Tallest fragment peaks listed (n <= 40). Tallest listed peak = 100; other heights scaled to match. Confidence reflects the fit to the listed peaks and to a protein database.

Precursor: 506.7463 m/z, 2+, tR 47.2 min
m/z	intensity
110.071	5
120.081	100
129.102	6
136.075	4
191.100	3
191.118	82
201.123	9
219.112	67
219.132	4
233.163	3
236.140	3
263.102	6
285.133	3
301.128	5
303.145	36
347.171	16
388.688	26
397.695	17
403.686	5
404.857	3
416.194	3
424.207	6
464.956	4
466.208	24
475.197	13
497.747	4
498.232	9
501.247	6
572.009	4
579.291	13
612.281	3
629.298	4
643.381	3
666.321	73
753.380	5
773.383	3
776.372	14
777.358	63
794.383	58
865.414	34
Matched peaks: {"y2 +HF": 303.145, "y3 +Y": 466.208, "y4 +L": 579.291, "y5 +S": 666.321, "y6 +Q": 794.383, "y6²⁺": 397.695, "y7 +A": 865.414, "b2 +FA": 219.112, "b3 +Q": 347.171, "b7²⁺": 424.207, "y2-H2O": 285.133, "y6-H2O": 776.372, "y6-NH3": 777.358, "y6-H2O²⁺": 388.688, "b4-H2O": 416.194, "a2": 191.118, "p-NH3²⁺": 498.232, "internal SL": 201.123, "internal YH": 301.128, "internal SLYH": 501.247, "imm(H)": 110.071, "imm(F)": 120.081, "imm(Y)": 136.075}
Plausible peptides: {"FAQSLYHF": 0.99}
Modifications: none; Theoretical neutral mass: 1011.4814 Da; Matched intensity: 90%; Backbone bonds with an ion: 7 of 7; From protein: Cadherin-8 (CDH8, P55286); Residues: 276-283; Observed mass: 1011.478 Da; Stretches of unproven order: none

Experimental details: The sample was sourced from Homo sapiens. The method of fragmentation was HCD.